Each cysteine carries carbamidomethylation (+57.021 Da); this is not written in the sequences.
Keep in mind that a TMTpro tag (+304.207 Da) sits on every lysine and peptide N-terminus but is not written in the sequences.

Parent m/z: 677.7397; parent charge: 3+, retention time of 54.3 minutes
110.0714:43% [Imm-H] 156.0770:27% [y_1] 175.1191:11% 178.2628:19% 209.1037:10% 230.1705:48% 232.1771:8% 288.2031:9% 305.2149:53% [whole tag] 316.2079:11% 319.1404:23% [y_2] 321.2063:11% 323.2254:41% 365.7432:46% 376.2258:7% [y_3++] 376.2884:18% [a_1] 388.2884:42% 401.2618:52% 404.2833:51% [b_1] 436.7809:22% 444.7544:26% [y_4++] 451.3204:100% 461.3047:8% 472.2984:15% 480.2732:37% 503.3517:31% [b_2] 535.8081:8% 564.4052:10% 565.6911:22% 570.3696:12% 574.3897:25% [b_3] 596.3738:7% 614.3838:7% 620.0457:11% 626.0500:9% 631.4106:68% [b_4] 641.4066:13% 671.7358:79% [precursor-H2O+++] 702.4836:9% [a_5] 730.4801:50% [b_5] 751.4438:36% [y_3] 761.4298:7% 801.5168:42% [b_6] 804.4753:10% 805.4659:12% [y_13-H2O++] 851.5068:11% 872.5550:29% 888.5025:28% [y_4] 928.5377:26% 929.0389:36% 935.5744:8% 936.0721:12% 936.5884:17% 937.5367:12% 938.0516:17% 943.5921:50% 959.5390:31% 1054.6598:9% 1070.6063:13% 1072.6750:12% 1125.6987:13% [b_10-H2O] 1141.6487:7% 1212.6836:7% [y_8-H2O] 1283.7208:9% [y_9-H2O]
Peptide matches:
1. VVAGVATALGHKYH, probability 0.90
2. VVAGVAATLGHKYH, probability 0.10
Modifications: only the fixed ones; Monoisotopic mass: 2030.1922 Da; Precursor error: +2.5 ppm; Bonds covered: 10 of 13; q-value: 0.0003; Neutral mass: 2030.197 Da; Order not fixed by the main ion series: T7-G10

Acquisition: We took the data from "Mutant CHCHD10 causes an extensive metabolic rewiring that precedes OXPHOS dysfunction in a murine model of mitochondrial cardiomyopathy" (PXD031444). The sample material stems from Mus musculus. Sample conditions: material: heart. Digestion was done with trypsin. Tandem mass spectra were obtained on Orbitrap Fusion Lumos by means of HCD fragmentation.